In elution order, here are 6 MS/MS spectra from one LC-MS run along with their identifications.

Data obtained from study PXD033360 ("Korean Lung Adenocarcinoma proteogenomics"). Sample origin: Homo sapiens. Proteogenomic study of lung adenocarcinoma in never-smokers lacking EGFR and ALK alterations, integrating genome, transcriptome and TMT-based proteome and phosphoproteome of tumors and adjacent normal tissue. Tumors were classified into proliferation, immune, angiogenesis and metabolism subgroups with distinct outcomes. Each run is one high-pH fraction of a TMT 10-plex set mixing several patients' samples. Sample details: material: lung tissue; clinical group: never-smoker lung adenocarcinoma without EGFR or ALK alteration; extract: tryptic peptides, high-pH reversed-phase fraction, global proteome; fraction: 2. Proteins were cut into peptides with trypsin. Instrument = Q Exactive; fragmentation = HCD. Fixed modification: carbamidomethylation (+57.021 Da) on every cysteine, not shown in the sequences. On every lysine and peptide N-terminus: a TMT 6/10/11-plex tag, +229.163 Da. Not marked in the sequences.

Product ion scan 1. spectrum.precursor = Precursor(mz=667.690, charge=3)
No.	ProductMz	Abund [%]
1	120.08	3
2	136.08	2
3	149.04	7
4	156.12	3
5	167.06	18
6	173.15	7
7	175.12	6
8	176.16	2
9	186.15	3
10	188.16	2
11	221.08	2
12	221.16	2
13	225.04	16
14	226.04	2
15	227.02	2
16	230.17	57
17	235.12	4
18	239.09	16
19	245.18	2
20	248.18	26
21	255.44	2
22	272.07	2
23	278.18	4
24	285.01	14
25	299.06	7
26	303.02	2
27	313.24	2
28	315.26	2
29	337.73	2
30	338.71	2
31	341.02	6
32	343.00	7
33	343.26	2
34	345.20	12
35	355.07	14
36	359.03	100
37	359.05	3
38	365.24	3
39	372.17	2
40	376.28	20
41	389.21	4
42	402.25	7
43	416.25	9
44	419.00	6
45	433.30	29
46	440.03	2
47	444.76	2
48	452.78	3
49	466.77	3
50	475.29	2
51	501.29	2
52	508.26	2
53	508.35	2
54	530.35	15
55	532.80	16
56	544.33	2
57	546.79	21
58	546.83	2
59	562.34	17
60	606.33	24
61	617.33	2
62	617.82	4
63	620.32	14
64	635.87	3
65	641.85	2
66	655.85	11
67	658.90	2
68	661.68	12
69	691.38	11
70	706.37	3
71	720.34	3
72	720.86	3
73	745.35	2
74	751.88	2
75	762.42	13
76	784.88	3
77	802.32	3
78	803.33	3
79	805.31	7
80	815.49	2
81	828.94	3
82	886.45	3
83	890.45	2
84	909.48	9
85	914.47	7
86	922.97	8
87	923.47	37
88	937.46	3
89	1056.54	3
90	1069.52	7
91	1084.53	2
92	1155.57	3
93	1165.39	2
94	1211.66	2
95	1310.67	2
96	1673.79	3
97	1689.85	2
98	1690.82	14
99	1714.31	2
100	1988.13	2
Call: DKETCFAEEGK
Match probability: 99%
Modified residues: only the fixed ones | Molecular formula: C78[13C]12H144N17[15N]3O28S | Observed mass: 2000.048 Da
Assigned peaks: 120.08 -> immonium F, 230.17 -> tag ion, 345.20 -> b1+, 376.28 -> y1+, 416.25 -> b3++, 433.30 -> y2+, 466.77 -> b4++, 544.33 -> y3-H2O+, 546.79 -> b5++, 562.34 -> y3+, 620.32 -> b6++, 655.85 -> b7++, 661.68 -> parent-H2O+++, 691.38 -> y4+, 762.42 -> y5+, 784.88 -> b9++, 828.94 -> y10++, 909.48 -> y6+, 1069.52 -> y7+, 1310.67 -> b7+

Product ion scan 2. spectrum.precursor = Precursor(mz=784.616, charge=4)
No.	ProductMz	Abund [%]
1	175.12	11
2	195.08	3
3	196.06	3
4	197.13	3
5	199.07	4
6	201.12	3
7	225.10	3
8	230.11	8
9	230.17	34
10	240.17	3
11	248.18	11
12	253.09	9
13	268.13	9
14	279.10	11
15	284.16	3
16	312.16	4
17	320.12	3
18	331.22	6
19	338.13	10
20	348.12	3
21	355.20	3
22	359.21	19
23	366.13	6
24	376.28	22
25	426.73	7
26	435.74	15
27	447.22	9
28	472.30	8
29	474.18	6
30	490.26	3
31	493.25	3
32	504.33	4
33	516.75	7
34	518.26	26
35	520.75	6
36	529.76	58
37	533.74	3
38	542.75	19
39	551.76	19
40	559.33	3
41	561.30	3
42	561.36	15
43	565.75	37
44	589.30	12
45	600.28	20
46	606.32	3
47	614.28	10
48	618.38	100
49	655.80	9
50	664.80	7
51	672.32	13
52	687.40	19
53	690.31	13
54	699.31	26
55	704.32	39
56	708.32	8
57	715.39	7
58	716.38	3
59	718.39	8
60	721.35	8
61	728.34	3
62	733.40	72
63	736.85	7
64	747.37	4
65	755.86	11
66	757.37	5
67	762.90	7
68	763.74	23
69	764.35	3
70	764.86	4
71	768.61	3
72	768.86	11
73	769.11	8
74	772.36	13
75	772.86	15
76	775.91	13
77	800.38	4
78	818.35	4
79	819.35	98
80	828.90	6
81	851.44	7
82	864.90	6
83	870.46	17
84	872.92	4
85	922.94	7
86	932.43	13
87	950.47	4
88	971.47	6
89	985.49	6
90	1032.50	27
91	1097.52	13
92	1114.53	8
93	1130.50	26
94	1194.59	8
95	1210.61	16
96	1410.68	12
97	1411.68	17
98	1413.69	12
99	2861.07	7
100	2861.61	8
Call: GCAADDIM[Oxidation]DPTSLAETQEDHN[Deamidated]GGQK
Match probability: 90%
Modified residues: oxidation on M8 and deamidation on N21 | Molecular formula: C121[13C]8H205N33[15N]2O51S2 | Observed mass: 3134.435 Da
Assigned peaks: 201.12 -> internal SL, 225.10 -> internal DH-CO, 230.11 -> internal TQ, 230.17 -> tag ion, 253.09 -> internal DH, 376.28 -> y1+, 435.74 -> y6++, 447.22 -> b2+, 474.18 -> internal TQED, 490.26 -> a3+, 493.25 -> y7++, 504.33 -> y2+, 518.26 -> b3+, 561.30 -> a4+, 561.36 -> y3+, 589.30 -> b4+, 618.38 -> y4+, 672.32 -> y10++, 704.32 -> b5+, 716.38 -> y5-NH3+, 733.40 -> y5+, 736.85 -> y11++, 768.61 -> parent-CH4SO++++, 768.86 -> parent-CH4SO++++ 13C, 769.11 -> parent-CH4SO++++ 13C2, 772.36 -> y12++, 772.86 -> y12++ 13C, 819.35 -> b6+, 828.90 -> y13++, 870.46 -> y6+, 922.94 -> y15++, 932.43 -> b7+, 971.47 -> y16++, 985.49 -> y7+, 1114.53 -> y8+, 1130.50 -> b9-CH4SO+

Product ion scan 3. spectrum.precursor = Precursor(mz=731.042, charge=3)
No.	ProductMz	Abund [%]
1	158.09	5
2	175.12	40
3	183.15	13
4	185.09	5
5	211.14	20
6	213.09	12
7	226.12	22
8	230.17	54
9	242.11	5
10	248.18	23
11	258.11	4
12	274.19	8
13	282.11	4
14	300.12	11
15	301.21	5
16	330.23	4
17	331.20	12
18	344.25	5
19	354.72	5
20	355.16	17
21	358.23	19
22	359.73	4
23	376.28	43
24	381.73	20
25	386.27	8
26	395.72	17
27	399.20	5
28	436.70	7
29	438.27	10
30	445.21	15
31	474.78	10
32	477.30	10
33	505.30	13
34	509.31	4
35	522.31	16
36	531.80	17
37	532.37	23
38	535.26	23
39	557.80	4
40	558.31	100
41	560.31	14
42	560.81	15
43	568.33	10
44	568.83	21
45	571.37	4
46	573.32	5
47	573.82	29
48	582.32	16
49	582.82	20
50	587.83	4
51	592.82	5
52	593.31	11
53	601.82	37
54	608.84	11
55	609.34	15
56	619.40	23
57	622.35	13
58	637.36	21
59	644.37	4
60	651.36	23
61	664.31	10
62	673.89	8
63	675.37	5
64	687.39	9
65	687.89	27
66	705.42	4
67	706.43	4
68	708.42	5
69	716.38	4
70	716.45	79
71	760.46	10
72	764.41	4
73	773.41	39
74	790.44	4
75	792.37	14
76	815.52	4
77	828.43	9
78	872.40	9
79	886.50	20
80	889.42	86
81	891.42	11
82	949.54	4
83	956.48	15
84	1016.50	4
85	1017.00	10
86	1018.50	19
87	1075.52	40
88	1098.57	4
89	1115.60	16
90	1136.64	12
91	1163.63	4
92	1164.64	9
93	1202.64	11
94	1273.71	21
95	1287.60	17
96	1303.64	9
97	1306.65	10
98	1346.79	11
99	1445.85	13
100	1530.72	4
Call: QFRELPDSVPQECTVR via the M+1 peak
Match probability: 99%
Modified residues: only the fixed ones | Molecular formula: C91[13C]4H153N26[15N]O30S | Observed mass: 2190.104 Da (M+1 peak)
Assigned peaks: 158.09 -> y1-NH3+, 175.12 -> y1+, 183.15 -> internal LP-CO, 185.09 -> internal PD-CO, 211.14 -> internal LP, 213.09 -> internal PD, 226.12 -> internal PQ, 230.17 -> tag ion, 258.11 -> internal QE, 274.19 -> y2+, 282.11 -> internal PDS-H2O, 300.12 -> internal PDS, 330.23 -> a1+, 331.20 -> b3++, 355.16 -> internal PQE, 358.23 -> b1+, 395.72 -> b4++, 436.70 -> y7-NH3++, 445.21 -> y7++, 477.30 -> a2+, 505.30 -> b2+, 535.26 -> y4+, 558.31 -> b7++, 592.82 -> b8-H2O++, 601.82 -> b8++, 644.37 -> b3-NH3+, 651.36 -> b9++, 664.31 -> y5+, 773.41 -> b4-NH3+, 790.44 -> b4+, 792.37 -> y6+, 828.43 -> b12++, 872.40 -> y7-NH3+, 886.50 -> b5-NH3+, 889.42 -> y7+, 1075.52 -> y9+, 1098.57 -> b7-NH3+, 1115.60 -> b7+, 1202.64 -> b8+, 1287.60 -> y11+

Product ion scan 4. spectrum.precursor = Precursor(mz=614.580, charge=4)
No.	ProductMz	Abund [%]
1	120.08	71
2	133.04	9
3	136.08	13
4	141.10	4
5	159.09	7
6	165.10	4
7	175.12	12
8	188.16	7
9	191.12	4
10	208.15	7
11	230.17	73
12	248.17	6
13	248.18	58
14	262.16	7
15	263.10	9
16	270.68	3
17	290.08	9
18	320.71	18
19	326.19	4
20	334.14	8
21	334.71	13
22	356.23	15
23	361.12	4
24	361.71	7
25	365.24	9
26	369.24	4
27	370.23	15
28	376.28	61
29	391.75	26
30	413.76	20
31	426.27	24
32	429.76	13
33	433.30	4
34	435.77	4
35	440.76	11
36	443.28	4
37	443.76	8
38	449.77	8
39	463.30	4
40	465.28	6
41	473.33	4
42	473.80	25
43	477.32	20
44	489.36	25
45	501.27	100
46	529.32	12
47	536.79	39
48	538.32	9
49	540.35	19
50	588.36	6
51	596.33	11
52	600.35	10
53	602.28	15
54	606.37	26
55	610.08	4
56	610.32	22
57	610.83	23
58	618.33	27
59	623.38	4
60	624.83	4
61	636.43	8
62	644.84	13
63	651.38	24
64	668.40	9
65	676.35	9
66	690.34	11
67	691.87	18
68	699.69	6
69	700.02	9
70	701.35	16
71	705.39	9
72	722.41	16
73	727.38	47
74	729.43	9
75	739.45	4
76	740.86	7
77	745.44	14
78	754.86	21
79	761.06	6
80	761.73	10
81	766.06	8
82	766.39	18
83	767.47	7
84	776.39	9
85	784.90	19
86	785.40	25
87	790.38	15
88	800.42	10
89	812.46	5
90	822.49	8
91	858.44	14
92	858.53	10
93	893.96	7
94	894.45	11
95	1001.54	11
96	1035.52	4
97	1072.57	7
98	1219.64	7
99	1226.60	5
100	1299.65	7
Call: RGPQAFDAFCEALRETK via the M+1 peak
Match probability: 99%
Modified residues: only the fixed ones | Molecular formula: C102[13C]8H174N28[15N]2O31S | Observed mass: 2454.291 Da (M+1 peak)
Assigned peaks: 120.08 -> immonium F, 133.04 -> immonium C(cam), 230.17 -> tag ion, 262.16 -> b3-NH3++, 263.10 -> internal FD, 270.68 -> b3++, 290.08 -> internal CE, 326.19 -> b4-NH3++, 334.14 -> internal AFD, 334.71 -> b4++, 361.12 -> internal CEA, 361.71 -> b5-NH3++, 370.23 -> b5++, 376.28 -> y1+, 426.27 -> b2-NH3+, 443.76 -> b6++, 465.28 -> y6-NH3++, 473.80 -> y6++, 477.32 -> y2+, 501.27 -> b7++, 529.32 -> y7-H2O++, 536.79 -> b8++, 538.32 -> y7++, 540.35 -> b3+, 588.36 -> y3-H2O+, 606.37 -> y3+, 610.08 -> parent-NH3++++, 610.32 -> b9++, 610.83 -> b9++ 13C, 618.33 -> y8++, 651.38 -> b4-NH3+, 668.40 -> b4+, 690.34 -> b10++, 691.87 -> y9++, 722.41 -> b5-NH3+, 727.38 -> y10++, 739.45 -> b5+, 745.44 -> y4-NH3+, 754.86 -> b11++, 776.39 -> y11-NH3++, 784.90 -> y11++, 785.40 -> y11++ 13C, 790.38 -> b12++, 858.44 -> y12++, 858.53 -> y5-NH3+, 893.96 -> y13++, 894.45 -> y13++ 13C, 1001.54 -> b7+, 1072.57 -> b8+, 1219.64 -> b9+

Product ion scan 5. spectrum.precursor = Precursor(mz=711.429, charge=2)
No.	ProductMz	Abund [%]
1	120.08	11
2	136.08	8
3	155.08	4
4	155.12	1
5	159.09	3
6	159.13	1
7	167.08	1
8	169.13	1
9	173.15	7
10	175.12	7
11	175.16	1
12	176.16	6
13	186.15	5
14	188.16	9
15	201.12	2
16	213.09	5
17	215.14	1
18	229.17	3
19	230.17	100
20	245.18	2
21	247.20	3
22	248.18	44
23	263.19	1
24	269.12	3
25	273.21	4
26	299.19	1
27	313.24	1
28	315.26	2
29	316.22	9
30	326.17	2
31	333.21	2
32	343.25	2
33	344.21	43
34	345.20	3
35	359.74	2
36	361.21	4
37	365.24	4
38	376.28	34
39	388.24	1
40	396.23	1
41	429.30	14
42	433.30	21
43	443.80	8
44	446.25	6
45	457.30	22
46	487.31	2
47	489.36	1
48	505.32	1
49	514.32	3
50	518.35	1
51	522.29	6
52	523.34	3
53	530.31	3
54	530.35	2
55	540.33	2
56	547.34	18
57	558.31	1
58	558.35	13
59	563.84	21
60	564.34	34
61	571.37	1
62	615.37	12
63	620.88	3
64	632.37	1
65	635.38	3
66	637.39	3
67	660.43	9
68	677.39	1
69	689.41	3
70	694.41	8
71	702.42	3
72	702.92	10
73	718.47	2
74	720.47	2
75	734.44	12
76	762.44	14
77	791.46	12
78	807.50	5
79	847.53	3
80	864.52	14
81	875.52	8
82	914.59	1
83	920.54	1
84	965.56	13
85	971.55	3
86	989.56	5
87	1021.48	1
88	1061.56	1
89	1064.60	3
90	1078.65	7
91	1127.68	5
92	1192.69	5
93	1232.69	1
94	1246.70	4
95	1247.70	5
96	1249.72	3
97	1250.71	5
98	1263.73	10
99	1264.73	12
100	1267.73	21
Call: NLTGFLNGK
Match probability: 99%
Modified residues: only the fixed ones | Molecular formula: C59[13C]8H110N14[15N]2O17 | Observed mass: 1420.843 Da
Assigned peaks: 120.08 -> immonium F, 230.17 -> tag ion, 316.22 -> a1+, 344.21 -> b1+, 376.28 -> y1+, 429.30 -> a2+, 433.30 -> y2+, 457.30 -> b2+, 530.31 -> y3-NH3+, 530.35 -> a3+, 540.33 -> b3-H2O+, 547.34 -> y3+, 558.35 -> b3+, 615.37 -> b4+, 660.43 -> y4+, 702.42 -> parent-H2O++, 702.92 -> parent-NH3++, 734.44 -> a5+, 762.44 -> b5+, 807.50 -> y5+, 847.53 -> a6+, 864.52 -> y6+, 875.52 -> b6+, 965.56 -> y7+, 971.55 -> b7-H2O+, 989.56 -> b7+, 1078.65 -> y8+

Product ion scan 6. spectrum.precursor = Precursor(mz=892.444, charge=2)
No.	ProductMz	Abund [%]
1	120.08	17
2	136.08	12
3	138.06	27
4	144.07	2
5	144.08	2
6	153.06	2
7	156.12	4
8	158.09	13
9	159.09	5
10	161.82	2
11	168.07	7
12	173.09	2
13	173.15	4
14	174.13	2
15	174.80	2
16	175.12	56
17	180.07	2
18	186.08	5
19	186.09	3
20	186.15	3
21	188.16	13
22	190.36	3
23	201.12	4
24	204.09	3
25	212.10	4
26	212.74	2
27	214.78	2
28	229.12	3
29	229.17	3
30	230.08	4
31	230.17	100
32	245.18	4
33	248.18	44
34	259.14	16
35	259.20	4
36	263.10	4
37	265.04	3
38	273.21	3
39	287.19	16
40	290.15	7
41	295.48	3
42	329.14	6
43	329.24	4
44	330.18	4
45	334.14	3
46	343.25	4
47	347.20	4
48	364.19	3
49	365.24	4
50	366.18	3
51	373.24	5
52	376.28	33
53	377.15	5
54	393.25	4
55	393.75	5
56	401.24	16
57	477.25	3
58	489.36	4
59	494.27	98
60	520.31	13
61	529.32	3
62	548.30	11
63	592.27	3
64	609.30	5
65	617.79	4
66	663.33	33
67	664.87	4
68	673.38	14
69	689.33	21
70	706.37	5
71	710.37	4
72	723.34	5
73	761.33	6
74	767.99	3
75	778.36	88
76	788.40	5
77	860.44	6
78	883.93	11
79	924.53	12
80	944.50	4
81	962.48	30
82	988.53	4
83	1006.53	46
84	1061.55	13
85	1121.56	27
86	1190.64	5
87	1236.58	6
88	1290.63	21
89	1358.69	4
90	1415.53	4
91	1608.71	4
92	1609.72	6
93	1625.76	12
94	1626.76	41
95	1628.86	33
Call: GNFDDIAVNDFATR
Match probability: 99%
Modified residues: only the fixed ones | Molecular formula: C75[13C]4H119N20[15N]O26 | Observed mass: 1782.873 Da
Assigned peaks: 120.08 -> immonium F, 158.09 -> y1-NH3+, 173.09 -> internal AT, 175.12 -> y1+, 201.12 -> internal DI-CO, 229.12 -> internal DI, 230.08 -> internal ND, 230.17 -> tag ion, 259.14 -> y2-NH3+, 259.20 -> a1+, 263.10 -> internal FD, 287.19 -> b1+, 329.14 -> internal VND, 330.18 -> y3-NH3+, 334.14 -> internal DFA, 347.20 -> y3+, 373.24 -> a2+, 377.15 -> internal NFD, 401.24 -> b2+, 477.25 -> y4-NH3+, 494.27 -> y4+, 520.31 -> a3+, 548.30 -> b3+, 592.27 -> y5-NH3+, 609.30 -> y5+, 663.33 -> b4+, 723.34 -> y6+, 761.33 -> b5-NH3+, 778.36 -> b5+, 883.93 -> parent-NH3++, 962.48 -> b7+, 988.53 -> y9-H2O+, 1006.53 -> y9+, 1061.55 -> b8+, 1121.56 -> y10+, 1236.58 -> y11+, 1290.63 -> b10+